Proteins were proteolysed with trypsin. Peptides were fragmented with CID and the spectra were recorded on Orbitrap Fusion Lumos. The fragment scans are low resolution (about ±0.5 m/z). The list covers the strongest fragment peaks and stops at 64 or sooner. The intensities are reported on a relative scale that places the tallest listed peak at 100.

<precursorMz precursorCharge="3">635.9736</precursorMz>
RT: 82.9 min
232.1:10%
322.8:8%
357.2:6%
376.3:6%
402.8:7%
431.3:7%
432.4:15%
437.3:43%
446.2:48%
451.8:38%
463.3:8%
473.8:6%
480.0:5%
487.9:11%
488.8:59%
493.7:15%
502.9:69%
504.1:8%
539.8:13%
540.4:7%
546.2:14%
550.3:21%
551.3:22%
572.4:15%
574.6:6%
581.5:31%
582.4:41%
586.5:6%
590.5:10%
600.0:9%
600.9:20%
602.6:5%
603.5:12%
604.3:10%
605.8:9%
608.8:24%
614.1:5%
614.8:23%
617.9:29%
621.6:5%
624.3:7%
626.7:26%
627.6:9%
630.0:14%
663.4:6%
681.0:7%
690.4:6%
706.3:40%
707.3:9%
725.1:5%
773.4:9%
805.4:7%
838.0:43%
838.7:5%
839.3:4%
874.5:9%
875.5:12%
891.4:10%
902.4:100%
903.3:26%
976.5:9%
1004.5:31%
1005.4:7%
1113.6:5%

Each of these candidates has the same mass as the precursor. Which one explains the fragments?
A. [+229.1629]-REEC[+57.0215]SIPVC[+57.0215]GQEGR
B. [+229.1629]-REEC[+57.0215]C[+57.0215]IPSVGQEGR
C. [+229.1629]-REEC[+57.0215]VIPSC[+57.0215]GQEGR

(A)

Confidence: very strong, 99%
Peaks accounted for: {"y2": 232.1, "b3²⁺": 322.8, "b4²⁺": 402.8, "b5²⁺": 446.2, "y8²⁺": 451.8, "b6²⁺": 502.9, "y5": 546.2, "b7²⁺": 551.3, "b8²⁺": 600.9, "precursor-H2O³⁺": 630.0, "b9²⁺": 681.0, "y6": 706.3, "y6+i": 707.3, "b11²⁺": 773.4, "y7": 805.4, "b12²⁺": 838.0, "b5": 891.4, "y8": 902.4, "y8+i": 903.3, "a6": 976.5, "b6": 1004.5, "b6+i": 1005.4}